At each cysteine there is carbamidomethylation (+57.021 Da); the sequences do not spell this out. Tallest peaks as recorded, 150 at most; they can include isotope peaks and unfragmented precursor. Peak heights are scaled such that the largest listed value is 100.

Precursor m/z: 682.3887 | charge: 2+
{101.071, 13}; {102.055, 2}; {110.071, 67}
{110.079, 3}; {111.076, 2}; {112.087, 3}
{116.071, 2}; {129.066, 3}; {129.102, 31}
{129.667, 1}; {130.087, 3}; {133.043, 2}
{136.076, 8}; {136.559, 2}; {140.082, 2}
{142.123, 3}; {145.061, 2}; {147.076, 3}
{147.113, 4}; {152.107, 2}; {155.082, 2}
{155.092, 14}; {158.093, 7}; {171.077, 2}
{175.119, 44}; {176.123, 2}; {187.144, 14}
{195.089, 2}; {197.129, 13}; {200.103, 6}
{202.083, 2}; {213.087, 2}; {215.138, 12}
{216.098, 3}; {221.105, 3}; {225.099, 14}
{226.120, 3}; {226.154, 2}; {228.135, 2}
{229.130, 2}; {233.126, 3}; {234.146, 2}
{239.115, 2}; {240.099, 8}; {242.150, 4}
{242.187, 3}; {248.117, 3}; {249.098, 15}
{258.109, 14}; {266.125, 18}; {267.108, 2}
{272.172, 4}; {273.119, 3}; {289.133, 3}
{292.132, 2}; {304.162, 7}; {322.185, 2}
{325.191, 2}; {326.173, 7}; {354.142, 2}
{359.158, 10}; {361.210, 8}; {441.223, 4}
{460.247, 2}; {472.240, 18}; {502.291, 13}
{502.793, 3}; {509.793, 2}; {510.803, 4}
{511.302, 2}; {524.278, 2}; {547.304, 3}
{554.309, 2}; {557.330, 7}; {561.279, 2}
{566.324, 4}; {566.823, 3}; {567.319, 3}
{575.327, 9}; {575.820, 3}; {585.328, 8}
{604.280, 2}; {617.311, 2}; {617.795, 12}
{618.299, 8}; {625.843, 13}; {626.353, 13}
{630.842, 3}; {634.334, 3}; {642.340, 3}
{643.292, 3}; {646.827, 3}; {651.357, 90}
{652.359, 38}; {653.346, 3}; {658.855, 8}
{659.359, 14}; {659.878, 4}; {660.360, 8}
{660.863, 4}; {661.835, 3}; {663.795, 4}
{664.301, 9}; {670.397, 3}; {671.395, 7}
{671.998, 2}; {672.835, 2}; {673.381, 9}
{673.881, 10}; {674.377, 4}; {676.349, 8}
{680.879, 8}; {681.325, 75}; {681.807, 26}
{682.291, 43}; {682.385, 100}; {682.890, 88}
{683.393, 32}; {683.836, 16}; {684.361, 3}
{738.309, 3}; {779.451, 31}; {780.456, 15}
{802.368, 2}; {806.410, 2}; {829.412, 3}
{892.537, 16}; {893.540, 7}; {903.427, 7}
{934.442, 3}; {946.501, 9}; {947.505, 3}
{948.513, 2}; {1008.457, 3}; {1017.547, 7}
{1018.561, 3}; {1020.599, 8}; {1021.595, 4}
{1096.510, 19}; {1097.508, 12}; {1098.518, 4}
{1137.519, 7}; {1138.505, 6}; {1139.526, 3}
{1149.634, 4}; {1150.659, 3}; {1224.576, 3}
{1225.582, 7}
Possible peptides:
1. LTEQLKPLHER 0.99
Modified residues: none
Error: +0.7 ppm
Share of listed intensity explained: 57%
Source protein: Dedicator of cytokinesis protein 5 (DOCK5, Q9H7D0)
Protein positions: 1611-1621
Residues whose order the peaks leave open: none
Peaks accounted for: 175.12 y1, 304.16 y2, 441.22 y3, 554.31 y4, 651.36 y5, 779.45 y6, 892.54 y7, 1020.60 y8, 510.80 y8^2, 1149.63 y9, 575.33 y9^2, 625.84 y10^2, 215.14 b2, 472.24 b4, 585.33 b5, 158.09 y1-NH3, 634.33 y5-NH3, 502.29 y8-NH3^2, 566.32 y9-H2O^2, 197.13 b2-H2O, 326.17 b3-H2O, 567.32 b5-H2O, 187.14 a2, 557.33 a5, 673.38 precursor-H2O^2, 673.88 precursor-NH3^2, 682.39 precursor^2, 226.15 internal-KP, 239.12 internal-HE-CO, 240.10 internal-EQ-H2O, 242.15 internal-QL, 242.19 internal-LK, 249.10 internal-HE-H2O, 258.11 internal-EQ, 267.11 internal-HE, 359.16 internal-TEQ, 101.07 immonium Q, 102.06 immonium E, 110.07 immonium H, 112.09 immonium R-NH3, 111.08 immonium H+i, 176.12 y1+i, 502.79 y8-NH3^2+i, 511.30 y8^2+i, 566.82 y9-H2O^2+i, 652.36 y5+i, 674.38 precursor-NH3^2+i, 682.89 precursor^2+i, 683.39 precursor^2+2i, 780.46 y6+i, 893.54 y7+i, 1021.60 y8+i

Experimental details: Species sampled: Homo sapiens. Recorded for this sample: strain: LoVo. The digesting enzyme was trypsin. Acquired with HCD fragmentation.